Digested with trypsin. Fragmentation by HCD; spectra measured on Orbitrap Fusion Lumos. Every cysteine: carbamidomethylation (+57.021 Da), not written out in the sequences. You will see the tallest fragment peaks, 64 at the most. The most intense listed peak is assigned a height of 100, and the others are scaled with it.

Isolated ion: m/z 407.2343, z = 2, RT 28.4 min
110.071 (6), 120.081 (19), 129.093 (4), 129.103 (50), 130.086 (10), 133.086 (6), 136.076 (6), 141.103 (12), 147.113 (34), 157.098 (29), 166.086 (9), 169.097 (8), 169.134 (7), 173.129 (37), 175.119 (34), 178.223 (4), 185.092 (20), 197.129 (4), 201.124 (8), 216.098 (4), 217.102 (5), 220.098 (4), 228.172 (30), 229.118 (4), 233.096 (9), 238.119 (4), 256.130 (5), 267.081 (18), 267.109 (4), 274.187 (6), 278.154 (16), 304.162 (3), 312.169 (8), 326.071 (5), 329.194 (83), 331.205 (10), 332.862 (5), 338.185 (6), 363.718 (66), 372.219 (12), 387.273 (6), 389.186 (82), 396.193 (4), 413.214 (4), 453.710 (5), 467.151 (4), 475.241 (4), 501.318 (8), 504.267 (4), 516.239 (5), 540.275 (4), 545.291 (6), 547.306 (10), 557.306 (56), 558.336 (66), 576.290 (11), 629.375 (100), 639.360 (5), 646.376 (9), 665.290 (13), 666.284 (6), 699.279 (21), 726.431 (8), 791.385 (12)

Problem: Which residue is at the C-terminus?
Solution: The residue is arginine (R).

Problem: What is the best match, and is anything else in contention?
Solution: SPAGNIVR
P(correct): 99%

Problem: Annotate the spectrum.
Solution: 175.119 = y1, 274.187 = y2, 387.273 = y3, 501.318 = y4, 558.336 = y5, 629.375 = y6, 726.431 = y7, 363.718 = y7^2+, 185.092 = b2, 256.130 = b3, 540.275 = b6, 238.119 = b3-H2O, 157.098 = a2

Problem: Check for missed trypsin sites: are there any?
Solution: No, none.